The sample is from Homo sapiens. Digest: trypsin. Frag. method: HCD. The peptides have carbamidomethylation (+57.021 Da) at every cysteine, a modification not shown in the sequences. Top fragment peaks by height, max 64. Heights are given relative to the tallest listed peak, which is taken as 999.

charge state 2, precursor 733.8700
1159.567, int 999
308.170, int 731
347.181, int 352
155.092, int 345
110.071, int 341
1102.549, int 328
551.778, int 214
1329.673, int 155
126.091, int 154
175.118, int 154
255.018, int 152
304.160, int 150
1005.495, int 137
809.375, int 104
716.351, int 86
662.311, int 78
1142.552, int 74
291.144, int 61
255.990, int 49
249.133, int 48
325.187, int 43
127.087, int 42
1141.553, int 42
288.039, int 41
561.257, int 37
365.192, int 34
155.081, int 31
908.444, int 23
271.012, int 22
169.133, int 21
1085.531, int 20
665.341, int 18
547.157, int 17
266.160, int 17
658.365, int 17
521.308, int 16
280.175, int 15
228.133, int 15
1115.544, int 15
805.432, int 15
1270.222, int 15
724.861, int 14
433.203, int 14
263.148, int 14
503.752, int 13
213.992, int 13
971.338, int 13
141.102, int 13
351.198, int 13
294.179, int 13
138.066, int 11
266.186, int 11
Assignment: HK[Acetyl]GPPVFTQEER
Confidence: 0.60
Could also be: [Acetyl]-HKGPPVFTQEER [0.35]
Protein: Ethanolamine-phosphate cytidylyltransferase (PCYT2, Q99447) | Organism: Homo sapiens | Precursor neutral mass: 1465.725 Da
Peak assignments (first sequence):
- imm(H), 110.071
- imm(K(ac)-NH3), 126.091
- int. GP-CO, 127.087
- int. GP, 155.081
- y1, 175.118
- int. K[Acetyl]G, 228.133
- a2, 280.175
- b2-NH3, 291.144
- int. PPV, 294.179
- y2, 304.160
- b2, 308.170
- int. K[Acetyl]GP, 325.187
- b3-H2O, 347.181
- b3, 365.192
- y3, 433.203
- y9 2+, 551.778
- y4, 561.257
- b6, 658.365
- y5, 662.311
- y11 2+, 665.341
- precursor-H2O 2+, 724.861
- b7, 805.432
- y6, 809.375
- y7, 908.444
- y8, 1005.495
- y9-NH3, 1085.531
- y9, 1102.549
- y10-H2O, 1141.553
- y10-NH3, 1142.552
- y10, 1159.567
- y11, 1329.673